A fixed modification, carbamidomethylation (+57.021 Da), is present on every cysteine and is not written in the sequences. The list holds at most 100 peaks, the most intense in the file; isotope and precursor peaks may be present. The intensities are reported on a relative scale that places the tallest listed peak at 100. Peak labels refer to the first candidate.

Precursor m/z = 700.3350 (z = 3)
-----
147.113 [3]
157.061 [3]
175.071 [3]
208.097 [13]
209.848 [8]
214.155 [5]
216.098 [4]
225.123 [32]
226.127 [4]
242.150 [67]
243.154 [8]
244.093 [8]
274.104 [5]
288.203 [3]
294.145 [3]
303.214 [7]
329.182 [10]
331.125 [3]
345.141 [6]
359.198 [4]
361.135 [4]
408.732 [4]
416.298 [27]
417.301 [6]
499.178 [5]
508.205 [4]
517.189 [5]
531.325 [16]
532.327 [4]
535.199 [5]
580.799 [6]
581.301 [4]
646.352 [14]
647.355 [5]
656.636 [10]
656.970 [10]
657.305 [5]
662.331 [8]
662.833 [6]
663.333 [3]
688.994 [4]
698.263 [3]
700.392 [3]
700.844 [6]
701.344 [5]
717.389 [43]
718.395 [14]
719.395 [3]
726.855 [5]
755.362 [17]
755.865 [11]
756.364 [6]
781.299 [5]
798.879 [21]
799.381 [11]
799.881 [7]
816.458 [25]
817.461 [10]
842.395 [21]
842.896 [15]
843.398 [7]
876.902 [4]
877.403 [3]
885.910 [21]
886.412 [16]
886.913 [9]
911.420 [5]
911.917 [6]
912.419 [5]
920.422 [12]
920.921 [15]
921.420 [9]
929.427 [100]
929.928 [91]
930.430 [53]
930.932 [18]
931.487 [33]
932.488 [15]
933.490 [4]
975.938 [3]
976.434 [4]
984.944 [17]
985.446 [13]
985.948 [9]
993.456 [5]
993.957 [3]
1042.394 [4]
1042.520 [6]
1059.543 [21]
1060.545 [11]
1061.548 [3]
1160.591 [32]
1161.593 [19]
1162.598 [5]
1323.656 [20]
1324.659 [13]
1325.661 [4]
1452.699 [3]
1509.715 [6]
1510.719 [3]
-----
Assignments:
y1 +K: 147.113
y2 +R: 303.214
y3 +I: 416.298
y4 +D: 531.325
y5 +N(deam): 646.352
y6 +A: 717.389
y6²⁺: 359.198
y7 +V: 816.458
y7²⁺: 408.732
y8 +D: 931.487
y9 +Q: 1059.543
y10 +T: 1160.591
y10²⁺: 580.799
y11 +Y: 1323.656
y11²⁺: 662.331
y12 +E: 1452.699
y12²⁺: 726.855
y13 +G: 1509.715
y13²⁺: 755.362
y14²⁺ +S: 798.879
y15²⁺ +S: 842.395
y16²⁺ +S: 885.910
y17²⁺ +S: 929.427
y18²⁺ +Q: 993.456
b2 +LQ: 242.150
b3 +S: 329.182
y9-NH3: 1042.520
y16-H2O²⁺: 876.902
y17-H2O²⁺: 920.422
y17-NH3²⁺: 920.921
y18-NH3²⁺: 984.944
b2-NH3: 225.123
a2: 214.155
internal SS-H2O: 157.061
internal SS: 175.071
internal QS: 216.098
internal QD: 244.093
internal SGE: 274.104
internal TQD: 345.141
internal SSGE: 361.135
internal YTQD: 508.205
b2-NH3+i: 226.127
b2+i: 243.154
y3+i: 417.301
y4+i: 532.327
y10²⁺+i: 581.301
y5+i: 647.355
y11²⁺+i: 662.833
y11²⁺+2i: 663.333
y6+i: 718.395
y6+2i: 719.395
y13²⁺+i: 755.865
y13²⁺+2i: 756.364
y14²⁺+i: 799.381
y14²⁺+2i: 799.881
y7+i: 817.461
y15²⁺+i: 842.896
y15²⁺+2i: 843.398
y16-H2O²⁺+i: 877.403
y16²⁺+i: 886.412
y16²⁺+2i: 886.913
y17-NH3²⁺+i: 921.420
y17²⁺+i: 929.928
y17²⁺+2i: 930.430
y17²⁺+3i: 930.932
y8+i: 932.488
y8+2i: 933.490
y18-NH3²⁺+i: 985.446
y18-NH3²⁺+2i: 985.948
y18²⁺+i: 993.957
y9+i: 1060.545
y9+2i: 1061.548
y10+i: 1161.593
y10+2i: 1162.598
y11+i: 1324.659
y11+2i: 1325.661
y13+i: 1510.719
Top candidate: LQSSSSGEYTQDVAN(deam)DIRK [99%]
Mods: deamidation on N15
Theoretical neutral mass: 2097.9815 Da
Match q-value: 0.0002
Source protein: Succinate dehydrogenase flavoprotein subunit (sdhA, Q0K8F9)
Position in protein: 451-469
Protein's organism: Cupriavidus necator

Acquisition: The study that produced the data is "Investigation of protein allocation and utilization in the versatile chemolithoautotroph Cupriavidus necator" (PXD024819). The specimen is from Cupriavidus necator H16. Recorded for this sample: strain: H16 (DSM 428); genome: GCA_000009285.2; material: whole cells; setting: chemostat steady state; medium: minimal medium, ammonium limitation (fructose carbon source); dilution rate: 0.25 per hour. Cleaved with trypsin. Run on Q Exactive HF, fragmented with HCD.